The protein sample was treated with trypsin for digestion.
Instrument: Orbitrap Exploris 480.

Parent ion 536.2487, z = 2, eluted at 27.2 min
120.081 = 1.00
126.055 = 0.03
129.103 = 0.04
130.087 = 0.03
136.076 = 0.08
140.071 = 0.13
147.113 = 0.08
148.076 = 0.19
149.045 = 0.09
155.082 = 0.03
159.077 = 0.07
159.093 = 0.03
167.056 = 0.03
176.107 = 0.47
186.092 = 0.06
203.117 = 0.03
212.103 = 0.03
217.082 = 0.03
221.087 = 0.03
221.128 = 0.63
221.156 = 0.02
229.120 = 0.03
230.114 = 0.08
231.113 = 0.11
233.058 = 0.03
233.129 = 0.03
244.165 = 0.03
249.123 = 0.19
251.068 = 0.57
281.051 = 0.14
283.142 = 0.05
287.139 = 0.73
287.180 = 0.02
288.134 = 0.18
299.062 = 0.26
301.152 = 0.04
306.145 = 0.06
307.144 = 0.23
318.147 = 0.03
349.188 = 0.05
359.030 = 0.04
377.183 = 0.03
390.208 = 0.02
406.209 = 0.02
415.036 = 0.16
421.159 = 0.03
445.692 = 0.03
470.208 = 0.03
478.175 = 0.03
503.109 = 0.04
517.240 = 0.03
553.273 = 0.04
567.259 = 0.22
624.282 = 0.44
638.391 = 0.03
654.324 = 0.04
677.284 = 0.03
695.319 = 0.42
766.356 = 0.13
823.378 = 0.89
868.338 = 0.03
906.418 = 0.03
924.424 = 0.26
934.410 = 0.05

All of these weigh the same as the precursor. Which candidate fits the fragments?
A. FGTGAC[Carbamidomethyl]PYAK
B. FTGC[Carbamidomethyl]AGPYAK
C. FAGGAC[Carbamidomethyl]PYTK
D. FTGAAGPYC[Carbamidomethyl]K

The answer is FTGAAGPYC[Carbamidomethyl]K, option D. Counting the matched b and y ions gives 4 for A, 6 for B, 2 for C and 12 for D.

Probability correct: 0.99
Marked peaks: y1 = 147.113 | y2 = 307.144 | y3 = 470.208 | y4 = 567.259 | y5 = 624.282 | y6 = 695.319 | y7 = 766.356 | y8 = 823.378 | y9 = 924.424 | b2 = 249.123 | b3 = 306.145 | b4 = 377.183 | y1-H2O = 129.103 | y1-NH3 = 130.087 | y9-H2O = 906.418 | b2-H2O = 231.113 | b3-H2O = 288.134 | a2 = 221.128 | a4 = 349.188 | int(GP) = 155.082 | int(TG) = 159.077 | int(TGA-H2O) = 212.103 | int(TGA) = 230.114 | int(TGAA) = 301.152 | int(GPY) = 318.147 | int(GPYC[Carbamidomethyl]) = 478.175 | immonium F = 120.081 | immonium Y = 136.076